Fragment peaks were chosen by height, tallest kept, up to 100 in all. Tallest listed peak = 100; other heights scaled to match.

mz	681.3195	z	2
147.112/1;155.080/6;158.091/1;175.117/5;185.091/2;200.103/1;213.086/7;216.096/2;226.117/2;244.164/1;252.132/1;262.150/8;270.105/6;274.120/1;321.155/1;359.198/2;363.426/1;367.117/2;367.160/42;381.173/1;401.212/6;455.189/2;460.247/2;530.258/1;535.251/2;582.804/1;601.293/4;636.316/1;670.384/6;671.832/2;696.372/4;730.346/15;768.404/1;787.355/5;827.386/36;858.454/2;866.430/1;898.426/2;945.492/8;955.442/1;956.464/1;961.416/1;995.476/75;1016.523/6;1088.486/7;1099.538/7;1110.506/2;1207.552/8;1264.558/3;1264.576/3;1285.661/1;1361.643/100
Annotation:
* 155.080 = b2
* 158.091 = y1-NH3
* 175.117 = y1
* 185.091 = internal PD-CO
* 213.086 = internal PD
* 252.132 = b3
* 270.105 = internal GPD
* 367.160 = b4
* 381.173 = internal PDPA
* 401.212 = y3
* 530.258 = y4
* 535.251 = b6
* 601.293 = y5
* 730.346 = y6
* 827.386 = y7
* 898.426 = y8
* 961.416 = b10
* 995.476 = y9
* 1110.506 = y10
* 1207.552 = y11
* 1264.576 = y12
Putative peptide: PGPDPAPEAEPER [high, 99%]
Modified residues: none
Formula: C58H88N16O22
Precursor mass error: -1.1 ppm
Protein's organism: Homo sapiens
Neutral mass: 1360.624 Da
Order not fixed by the main ion series: P11-E12

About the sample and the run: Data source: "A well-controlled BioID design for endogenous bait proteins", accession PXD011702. The sample material stems from Homo sapiens. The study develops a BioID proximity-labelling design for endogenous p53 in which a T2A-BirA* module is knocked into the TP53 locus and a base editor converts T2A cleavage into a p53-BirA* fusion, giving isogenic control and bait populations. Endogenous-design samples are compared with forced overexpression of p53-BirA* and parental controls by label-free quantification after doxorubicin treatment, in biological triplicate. Experimental condition: strain: HCT116; material: cells; treatment: doxorubicin and biotin; dose: doxorubicin 1 µM; biotin 50 µM; time: 24 h; medium: McCoy's 5A with dialyzed FBS; extract: streptavidin enrichment of biotinylated proteins. Cleavage enzyme: trypsin. What were the spectra measured on? Q Exactive. Fragment peaks have been charge-reduced to 1+ wherever their charge could be determined.